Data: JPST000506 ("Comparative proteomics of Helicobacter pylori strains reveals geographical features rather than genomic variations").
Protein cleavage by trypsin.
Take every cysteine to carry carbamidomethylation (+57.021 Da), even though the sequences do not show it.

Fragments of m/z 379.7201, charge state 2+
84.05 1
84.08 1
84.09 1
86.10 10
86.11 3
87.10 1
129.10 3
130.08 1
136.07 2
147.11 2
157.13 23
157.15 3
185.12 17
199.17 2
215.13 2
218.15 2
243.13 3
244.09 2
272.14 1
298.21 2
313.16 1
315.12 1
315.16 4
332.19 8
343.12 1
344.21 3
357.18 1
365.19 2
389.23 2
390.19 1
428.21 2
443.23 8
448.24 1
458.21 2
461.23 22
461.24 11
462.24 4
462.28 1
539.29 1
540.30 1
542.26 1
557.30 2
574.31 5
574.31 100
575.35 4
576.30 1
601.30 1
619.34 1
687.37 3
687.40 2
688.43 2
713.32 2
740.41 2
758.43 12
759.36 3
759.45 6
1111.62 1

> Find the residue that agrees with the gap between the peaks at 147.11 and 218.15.
gap=71.04; residue=alanine (A); residue mass=71.04

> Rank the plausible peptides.
ALIENAK
Estimated confidence: very high
Next best: none

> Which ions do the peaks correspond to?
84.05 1 ?
84.08 1 immonium K-NH3
84.09 1 ?
86.10 10 immonium L/I
86.11 3 ?
87.10 1 ?
129.10 3 y1-H2O
130.08 1 ?
136.07 2 ?
147.11 2 y1
157.13 23 a2
157.15 3 ?
185.12 17 b2
199.17 2 ?
215.13 2 ?
218.15 2 y2
243.13 3 int(IE)
244.09 2 ?
272.14 1 ?
298.21 2 b3
313.16 1 ?
315.12 1 int(ENA)
315.16 4 y3-NH3
332.19 8 y3
343.12 1 ?
344.21 3 y6^2
357.18 1 ?
365.19 2 ?
389.23 2 ?
390.19 1 ?
428.21 2 int(IENA)
443.23 8 y4-H2O
448.24 1 ?
458.21 2 ?
461.23 22 ?
461.24 11 y4
462.24 4 ?
462.28 1 ?
539.29 1 ?
540.30 1 ?
542.26 1 ?
557.30 2 y5-NH3
574.31 5 ?
574.31 100 y5
575.35 4 ?
576.30 1 ?
601.30 1 ?
619.34 1 ?
687.37 3 ?
687.40 2 y6
688.43 2 ?
713.32 2 ?
740.41 2 ?
758.43 12 p
759.36 3 ?
759.45 6 ?
1111.62 1 ?